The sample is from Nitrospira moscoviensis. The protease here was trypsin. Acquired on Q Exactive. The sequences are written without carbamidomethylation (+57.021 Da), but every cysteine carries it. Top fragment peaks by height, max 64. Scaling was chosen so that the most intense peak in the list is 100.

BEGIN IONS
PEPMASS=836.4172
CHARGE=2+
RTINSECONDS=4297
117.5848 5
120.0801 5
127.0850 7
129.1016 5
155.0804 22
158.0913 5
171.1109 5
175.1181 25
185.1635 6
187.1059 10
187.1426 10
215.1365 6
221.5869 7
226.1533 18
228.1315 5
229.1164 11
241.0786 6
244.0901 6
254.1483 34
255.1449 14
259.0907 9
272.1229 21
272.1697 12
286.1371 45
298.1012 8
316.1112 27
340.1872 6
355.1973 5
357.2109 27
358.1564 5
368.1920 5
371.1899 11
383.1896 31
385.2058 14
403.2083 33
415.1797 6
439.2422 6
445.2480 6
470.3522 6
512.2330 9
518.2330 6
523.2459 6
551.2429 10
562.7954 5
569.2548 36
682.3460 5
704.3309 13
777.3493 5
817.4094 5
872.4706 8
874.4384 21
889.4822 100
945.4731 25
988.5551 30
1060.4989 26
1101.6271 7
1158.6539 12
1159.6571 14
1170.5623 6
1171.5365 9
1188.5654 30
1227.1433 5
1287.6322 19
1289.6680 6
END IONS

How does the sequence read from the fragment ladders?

With m/z 836.4172 and charge 2+, the precursor has a neutral mass of 1670.820 Da.

y series, C-terminal end first, starting from the mass of water plus a proton (19.018):
y1 175.1181: +156.1003 = R
y2 272.1697: +97.0516 = P
y3 403.2083: +131.0386 = M
y4 518.2330: +115.0247 = D
y? 704.3309: +186.0979 = tentatively W, or S + V, order unknown
y? 817.4094: +113.0785 = L/I
y? 874.4384: +57.0290 = G
y? 945.4731: +71.0347 = A
y? 1060.4989: +115.0258 = D
y? 1188.5654: +128.0665 = Q
y? 1287.6322: +99.0668 = V
Whole peptide (MH+) minus the last y ion: 384.19 = a gap (residues unknown)

b ladder from the N-terminus, baseline proton = 1.007:
b2 171.1109: +170.1036 = tentatively A + V, or G + L/I, order unknown
b3 286.1371: +115.0262 = D
b4 385.2058: +99.0687 = V

These steps get as far as [170.1036]DVVQDAGL[186.0979]DMPR, leaving the gaps open. Each L may be isoleucine.

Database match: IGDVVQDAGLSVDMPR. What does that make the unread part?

- IG: calculated 170.106, observed 170.1036
- SV: calculated 186.100, observed 186.0979
Calculated mass 1670.830 Da; observed 1670.820 Da.

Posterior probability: 99%
Peak assignments: 175.1181 [y1 +R], 272.1697 [y2 +P], 403.2083 [y3 +M], 518.2330 [y4 +D], 704.3309 [y6 +SV], 817.4094 [y7 +L], 874.4384 [y8 +G], 945.4731 [y9 +A], 1060.4989 [y10 +D], 1188.5654 [y11 +Q], 1287.6322 [y12 +V], 171.1109 [b2 +IG], 286.1371 [b3 +D], 385.2058 [b4 +V], 158.0913 [y1-NH3], 255.1449 [y2-NH3], 1170.5623 [y11-H2O], 1171.5365 [y11-NH3], 357.2109 [a4], 244.0901 [int. DAG], 272.1229 [int. GDV], 371.1899 [int. GDVV]